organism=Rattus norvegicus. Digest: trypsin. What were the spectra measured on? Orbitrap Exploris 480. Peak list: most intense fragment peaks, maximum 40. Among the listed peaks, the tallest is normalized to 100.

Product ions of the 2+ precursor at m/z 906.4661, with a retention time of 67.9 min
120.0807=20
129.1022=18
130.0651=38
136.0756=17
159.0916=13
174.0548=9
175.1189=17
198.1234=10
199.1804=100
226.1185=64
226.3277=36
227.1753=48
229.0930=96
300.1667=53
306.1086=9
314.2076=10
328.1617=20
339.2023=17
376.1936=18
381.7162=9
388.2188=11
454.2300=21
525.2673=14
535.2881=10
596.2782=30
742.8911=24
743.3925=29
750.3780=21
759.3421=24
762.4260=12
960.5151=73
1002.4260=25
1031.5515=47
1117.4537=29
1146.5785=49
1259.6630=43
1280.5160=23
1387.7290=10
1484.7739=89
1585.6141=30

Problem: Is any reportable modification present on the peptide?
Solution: Nope.

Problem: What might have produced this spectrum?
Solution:
1. GGNVPQLDAPISQFSGPK: 99%

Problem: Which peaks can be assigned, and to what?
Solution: immonium F (120.0807); y1-H2O (129.1022); int. PQ-CO (198.1234); int. PQ (226.1185); b3 (229.0930); a4 (300.1667); b4 (328.1617); int. PQL (339.2023); y4 (388.2188); int. PQLD (454.2300); int. PQLDA (525.2673); y5 (535.2881); y14²⁺ (742.8911); y14²⁺ isotope (743.3925); y7 (750.3780); y9 (960.5151); y10 (1031.5515); y11 (1146.5785); y12 (1259.6630); y13 (1387.7290); y14 (1484.7739)

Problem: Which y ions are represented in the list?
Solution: y4, y5, y7, y9, y10, y11, y12, y13 and y14.

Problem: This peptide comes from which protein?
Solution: Calcium dependent secretion activator (Cadps, A0A8I6AI45), residues 640 to 657.

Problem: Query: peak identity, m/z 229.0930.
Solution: mz=229.0930; ion=b3; description=the first 3 residues (GGN), charge 1+

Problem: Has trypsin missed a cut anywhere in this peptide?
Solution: None.